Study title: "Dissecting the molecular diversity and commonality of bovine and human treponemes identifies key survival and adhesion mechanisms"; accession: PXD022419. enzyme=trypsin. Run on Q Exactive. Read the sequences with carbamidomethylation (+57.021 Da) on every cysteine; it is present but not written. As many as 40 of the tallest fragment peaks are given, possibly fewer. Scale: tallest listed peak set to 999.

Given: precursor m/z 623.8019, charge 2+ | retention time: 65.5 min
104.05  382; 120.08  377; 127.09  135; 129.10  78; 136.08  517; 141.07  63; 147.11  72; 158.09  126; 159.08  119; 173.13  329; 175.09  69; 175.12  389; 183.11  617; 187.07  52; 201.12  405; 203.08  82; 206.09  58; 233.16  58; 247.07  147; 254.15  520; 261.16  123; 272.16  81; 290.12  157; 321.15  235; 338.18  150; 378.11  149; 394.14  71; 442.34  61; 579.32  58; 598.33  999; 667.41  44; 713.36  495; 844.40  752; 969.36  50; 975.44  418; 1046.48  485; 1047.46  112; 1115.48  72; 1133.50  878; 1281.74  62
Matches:
1. ISAMMDFIYR (prob. 99%)
Elemental formula: C56H87N13O15S2
Calculated mass: 1245.5886 Da
Bonds covered: 8 of 9
Precursor neutral mass: 1245.589 Da
Order not fixed by the main ion series: F7-I8
Peak identities:
104.05: Imm-M
120.08: Imm-F
136.08: Imm-Y
141.07: int SA-H2O
158.09: y_1-NH3
159.08: int SA
173.13: a_2
175.09: int AM-CO
175.12: y_1
183.11: b_2-H2O
201.12: b_2
203.08: int AM
233.16: int FI-CO
247.07: int MD
254.15: b_3-H2O
261.16: int FI
272.16: b_3
290.12: int SAM
321.15: y_2-NH3
338.18: y_2
378.11: int MMD
394.14: int MDF
598.33: y_4
713.36: y_5
844.40: y_6
975.44: y_7
1046.48: y_8
1133.50: y_9